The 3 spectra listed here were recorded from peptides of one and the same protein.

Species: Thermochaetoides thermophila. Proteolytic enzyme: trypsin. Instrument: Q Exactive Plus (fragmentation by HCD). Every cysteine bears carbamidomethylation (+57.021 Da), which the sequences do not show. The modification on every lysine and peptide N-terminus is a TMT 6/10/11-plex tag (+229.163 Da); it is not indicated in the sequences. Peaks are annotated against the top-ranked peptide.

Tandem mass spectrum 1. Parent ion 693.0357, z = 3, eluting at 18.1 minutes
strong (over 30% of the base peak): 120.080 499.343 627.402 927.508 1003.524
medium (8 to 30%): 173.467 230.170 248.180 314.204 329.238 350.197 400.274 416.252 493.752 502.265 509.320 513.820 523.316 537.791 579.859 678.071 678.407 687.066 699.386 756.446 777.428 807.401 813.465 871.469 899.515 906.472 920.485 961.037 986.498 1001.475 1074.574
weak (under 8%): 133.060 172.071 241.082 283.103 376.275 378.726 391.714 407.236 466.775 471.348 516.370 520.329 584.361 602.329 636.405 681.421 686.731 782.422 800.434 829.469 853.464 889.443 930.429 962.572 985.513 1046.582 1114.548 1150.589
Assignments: 133.06 -> y1 +N | 777.43 -> y5 | 906.47 -> y6 +E | 1003.52 -> y7 +P | 502.27 -> y7^2 | 1150.59 -> y8 +F | 329.24 -> b1 +V | 400.27 -> b2 +A | 499.34 -> b3 +V | 627.40 -> b4 +Q | 756.45 -> b5 +E | 813.47 -> b6 +G | 927.51 -> b7 +N | 1074.57 -> b8 +F | 829.47 -> b11^2 +PEK | 889.44 -> y6-NH3 | 985.51 -> y7-H2O | 986.50 -> y7-NH3 | 493.75 -> y7-NH3^2 | 471.35 -> a3 | 899.52 -> a7 | 1046.58 -> a8 | 172.07 -> internal GN | 584.36 -> internal PEK | 602.33 -> internal EKD | 699.39 -> internal PEKD | 800.43 -> internal PEKDT | 871.47 -> internal PEKDTA | 120.08 -> imm F | 230.17 -> tag ion
Best match: VAVQEGNFPEKDTAN
P(correct): 99%

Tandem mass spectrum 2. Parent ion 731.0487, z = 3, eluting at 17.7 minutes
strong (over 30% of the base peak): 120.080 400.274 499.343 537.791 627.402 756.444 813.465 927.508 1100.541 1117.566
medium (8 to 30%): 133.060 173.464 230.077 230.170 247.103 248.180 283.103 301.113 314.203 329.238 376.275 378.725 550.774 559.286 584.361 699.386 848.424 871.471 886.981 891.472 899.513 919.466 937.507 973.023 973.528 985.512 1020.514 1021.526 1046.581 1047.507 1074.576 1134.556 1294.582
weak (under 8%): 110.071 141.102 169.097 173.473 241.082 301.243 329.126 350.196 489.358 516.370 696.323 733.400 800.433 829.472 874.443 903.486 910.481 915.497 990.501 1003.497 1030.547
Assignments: 133.06 -> y1 +N | 247.10 -> y2 +N | 891.47 -> y6 | 1020.51 -> y7 +E | 1117.57 -> y8 +P | 559.29 -> y8^2 | 329.24 -> b1 +V | 400.27 -> b2 +A | 499.34 -> b3 +V | 627.40 -> b4 +Q | 756.44 -> b5 +E | 813.47 -> b6 +G | 927.51 -> b7 +N | 1074.58 -> b8 +F | 829.47 -> b11^2 +PEK | 886.98 -> b12^2 +D | 937.51 -> b13^2 +T | 973.02 -> b14^2 +A | 230.08 -> y2-NH3 | 301.11 -> y3-NH3 | 874.44 -> y6-NH3 | 1100.54 -> y8-NH3 | 550.77 -> y8-NH3^2 | 910.48 -> b7-NH3 | 1021.53 -> b15-NH3^2 | 301.24 -> a1 | 899.51 -> a7 | 1046.58 -> a8 | 584.36 -> internal PEK | 699.39 -> internal PEKD | 800.43 -> internal PEKDT | 871.47 -> internal PEKDTA | 120.08 -> imm F | 230.17 -> tag ion | 973.53 -> b14^2 13C
Best match: VAVQEGNFPEKDTANN
P(correct): 99%

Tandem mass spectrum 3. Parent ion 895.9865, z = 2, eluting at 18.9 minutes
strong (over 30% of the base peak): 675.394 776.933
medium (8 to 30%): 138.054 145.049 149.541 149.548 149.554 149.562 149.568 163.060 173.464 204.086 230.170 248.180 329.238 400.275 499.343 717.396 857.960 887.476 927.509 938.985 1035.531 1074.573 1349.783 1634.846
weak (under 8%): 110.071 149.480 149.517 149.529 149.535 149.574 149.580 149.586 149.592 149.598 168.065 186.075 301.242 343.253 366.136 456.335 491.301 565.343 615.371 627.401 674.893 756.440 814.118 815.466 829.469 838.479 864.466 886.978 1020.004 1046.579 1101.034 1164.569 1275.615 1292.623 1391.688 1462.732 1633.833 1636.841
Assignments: 491.30 -> y2 +KD | 717.40 -> y4 +PE | 864.47 -> y5 +F | 1035.53 -> y7 +GN | 1164.57 -> y8 +E | 1292.62 -> y9 +Q | 1391.69 -> y10 +V | 1462.73 -> y11 +A | 329.24 -> b1 +V | 400.28 -> b2 +A | 499.34 -> b3 +V | 627.40 -> b4 +Q | 756.44 -> b5 +E | 927.51 -> b7 +GN | 1074.57 -> b8 +F | 829.47 -> b11^2 +PEK | 1275.62 -> y9-NH3 | 301.24 -> a1 | 1046.58 -> a8 | 886.98 -> precursor-H2O^2 | 887.48 -> precursor-NH3^2 | 230.17 -> tag ion
Best match: VAVQEGNFPEKD
P(correct): 99%

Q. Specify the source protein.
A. Uncharacterized protein (CTHT_0013550, G0S1G8, Chaetomium thermophilum).

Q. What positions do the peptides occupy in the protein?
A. VAVQEGNFPEKD (266-277), VAVQEGNFPEKDTAN (266-280), VAVQEGNFPEKDTANN (266-281).

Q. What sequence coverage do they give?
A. The protein has 291 residues and they cover 16 of them (5%).